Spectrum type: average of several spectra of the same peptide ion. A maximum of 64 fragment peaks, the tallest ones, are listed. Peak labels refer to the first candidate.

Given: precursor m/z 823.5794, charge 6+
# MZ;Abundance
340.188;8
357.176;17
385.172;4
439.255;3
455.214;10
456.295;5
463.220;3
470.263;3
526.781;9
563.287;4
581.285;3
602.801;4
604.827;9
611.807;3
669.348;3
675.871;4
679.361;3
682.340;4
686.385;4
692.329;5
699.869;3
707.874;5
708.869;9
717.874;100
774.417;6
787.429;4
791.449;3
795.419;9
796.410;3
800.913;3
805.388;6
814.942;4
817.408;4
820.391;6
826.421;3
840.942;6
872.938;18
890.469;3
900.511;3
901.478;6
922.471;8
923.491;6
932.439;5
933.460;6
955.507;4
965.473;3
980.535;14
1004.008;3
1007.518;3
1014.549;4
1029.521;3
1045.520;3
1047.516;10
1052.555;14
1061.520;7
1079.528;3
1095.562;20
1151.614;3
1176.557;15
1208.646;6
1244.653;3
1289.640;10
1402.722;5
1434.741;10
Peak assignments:
456.30	y4
563.29	y15+++
675.87	y13-CH4SO++
679.36	y12++
707.87	y13++
800.91	y14++
840.94	y16-CH4SO++
872.94	y16++
890.47	y17-CH4SO++
901.48	y8
922.47	y17++
1004.01	y18++
1014.55	y9
1029.52	y19-CH4SO++
1061.52	y19++
Sequence: TGVGGTPLFIEKADGAYLYDVDGKAYIDYVGSWGPM[+15.9949]VLGHNHPAIR
Confidence in the match: 90%
Modified residues: oxidation on M36; Calculated monoisotopic mass: 4935.4330 Da; Explained intensity: 17%

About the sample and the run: Taxon: Escherichia coli. The experiment used HCD for fragmentation.